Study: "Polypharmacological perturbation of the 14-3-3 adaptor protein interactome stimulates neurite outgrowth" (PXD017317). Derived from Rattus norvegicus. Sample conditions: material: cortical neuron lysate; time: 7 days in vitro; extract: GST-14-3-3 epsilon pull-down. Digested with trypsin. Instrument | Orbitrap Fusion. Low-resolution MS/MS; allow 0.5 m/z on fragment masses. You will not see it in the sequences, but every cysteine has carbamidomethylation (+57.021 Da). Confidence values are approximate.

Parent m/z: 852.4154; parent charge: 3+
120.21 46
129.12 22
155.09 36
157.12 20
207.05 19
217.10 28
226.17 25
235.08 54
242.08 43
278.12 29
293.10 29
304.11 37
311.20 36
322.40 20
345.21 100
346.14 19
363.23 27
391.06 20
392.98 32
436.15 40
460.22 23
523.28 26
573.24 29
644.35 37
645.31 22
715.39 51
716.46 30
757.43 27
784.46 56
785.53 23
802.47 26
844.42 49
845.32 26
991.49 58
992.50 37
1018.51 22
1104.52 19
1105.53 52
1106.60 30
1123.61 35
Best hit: HPQPLAASFSSPGSSLFSSFSSAMK
Estimated confidence: 0.99
Could also be: none
Share of listed intensity explained: 69%
Bonds covered: 15 of 24
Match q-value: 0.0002
From protein: Synapsin-3 (Syn3, O70441)
Organism: Rattus norvegicus
Peak labels:
120.21  Imm-F
129.12  y1-H2O+
207.05  a2+
217.10  b2-H2O+
235.08  b2+
278.12  y2+
345.21  b3-H2O+
363.23  b3+
436.15  y4+
460.22  b4+
523.28  y5+
573.24  b5+
644.35  b6+
715.39  b7+
716.46  b7+ M+1
757.43  y7+
802.47  b8+
844.42  y8+
845.32  y8+ M+1
991.49  y9+
992.50  y9+ M+1
1018.51  b10-H2O+
1104.52  y10+
1105.53  b11-H2O+
1106.60  b11-H2O+ M+1
1123.61  b11+